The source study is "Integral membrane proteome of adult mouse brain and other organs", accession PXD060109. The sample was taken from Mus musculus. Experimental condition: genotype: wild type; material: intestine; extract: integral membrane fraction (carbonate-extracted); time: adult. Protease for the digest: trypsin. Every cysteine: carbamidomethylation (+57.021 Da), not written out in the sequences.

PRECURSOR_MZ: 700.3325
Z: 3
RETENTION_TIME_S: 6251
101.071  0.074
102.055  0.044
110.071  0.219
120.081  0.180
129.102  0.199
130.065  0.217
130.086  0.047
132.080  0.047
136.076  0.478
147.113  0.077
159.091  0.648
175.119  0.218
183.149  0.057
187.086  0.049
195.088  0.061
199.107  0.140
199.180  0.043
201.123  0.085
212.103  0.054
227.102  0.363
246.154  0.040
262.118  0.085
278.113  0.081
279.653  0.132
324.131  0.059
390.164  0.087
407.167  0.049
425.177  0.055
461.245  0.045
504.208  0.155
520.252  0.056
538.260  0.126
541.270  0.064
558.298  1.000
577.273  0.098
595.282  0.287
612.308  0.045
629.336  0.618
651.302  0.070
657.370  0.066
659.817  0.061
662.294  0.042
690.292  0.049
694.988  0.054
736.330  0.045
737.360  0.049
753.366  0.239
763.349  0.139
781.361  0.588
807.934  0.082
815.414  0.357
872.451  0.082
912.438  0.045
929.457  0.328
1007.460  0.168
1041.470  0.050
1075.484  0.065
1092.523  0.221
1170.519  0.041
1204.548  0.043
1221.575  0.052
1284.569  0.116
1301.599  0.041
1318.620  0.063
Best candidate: HGETLGWPEYNWAPNTAR, 99%
Theoretical neutral mass: 2097.9657 Da
Mass error: +4.8 ppm
Explained intensity: 83%
Cleavages seen: 15 of 17
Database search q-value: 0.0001
Source protein: Angiotensin-converting enzyme (Ace, P09470)
Protein positions: 1220-1237
Organism: Mus musculus
Measured neutral mass: 2097.976 Da
Order not fixed by the main ion series: H1-G2, N15-T16
Fragment annotation:
102.055 → Imm-E
110.071 → Imm-H
136.076 → Imm-Y
159.091 → Imm-W
175.119 → y1
195.088 → b2
199.107 → internal PE-CO
212.103 → internal PN
227.102 → internal PE
246.154 → y2
278.113 → internal YN
279.653 → y5^2
324.131 → b3
390.164 → internal PEY
407.167 → b4-H2O
425.177 → b4
461.245 → y4
504.208 → internal PEYN
520.252 → b5-H2O
538.260 → b5
541.270 → y5-NH3
558.298 → y5
577.273 → b6-H2O
595.282 → b6
612.308 → y6-NH3
629.336 → y6
651.302 → y11-NH3^2
659.817 → y11^2
690.292 → internal PEYNW
753.366 → a7
763.349 → b7-H2O
781.361 → b7
815.414 → y7
912.438 → y8-NH3
929.457 → y8
1007.460 → b9
1075.484 → y9-NH3
1092.523 → y9
1170.519 → b10
1204.548 → y10-NH3
1221.575 → y10
1284.569 → b11
1301.599 → y11-NH3
1318.620 → y11